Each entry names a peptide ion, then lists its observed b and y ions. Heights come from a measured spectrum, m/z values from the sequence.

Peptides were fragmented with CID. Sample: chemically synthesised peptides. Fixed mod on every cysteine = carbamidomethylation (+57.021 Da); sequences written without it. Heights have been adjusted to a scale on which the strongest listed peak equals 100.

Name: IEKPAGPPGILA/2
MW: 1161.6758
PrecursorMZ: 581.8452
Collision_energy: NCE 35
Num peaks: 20
203.14 10 y2
243.13 11 b2
371.23 11 b3
460.78 9 y10++
468.28 3 b4
470.30 3 y5
480.78 22 b10++
525.30 6 y11++
537.32 70 b11++
539.32 11 b5
567.35 18 y6
596.34 11 b6
624.37 13 y7
693.39 2 b7
790.45 2 b8
792.46 100 y9
847.47 4 b9
920.56 29 y10
960.55 42 b10
1049.60 2 y11

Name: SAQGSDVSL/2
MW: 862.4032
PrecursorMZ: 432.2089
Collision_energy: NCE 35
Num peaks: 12
132.10 18 y1
159.08 3 b2
219.13 100 y2
287.14 8 b3
318.20 8 y3
344.16 6 b4
520.26 5 y5
546.22 12 b6
577.28 29 y6
645.28 78 b7
705.34 4 y7
732.32 64 b8

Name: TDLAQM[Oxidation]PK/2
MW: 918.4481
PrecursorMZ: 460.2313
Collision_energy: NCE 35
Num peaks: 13
217.08 41 b2
244.17 12 y2
330.17 30 b3
352.19 28 y6++
391.20 23 y3
401.20 22 b4
409.71 3 y7++
519.26 58 y4
529.26 8 b5
590.30 84 y5
676.30 8 b6
703.38 100 y6
818.41 4 y7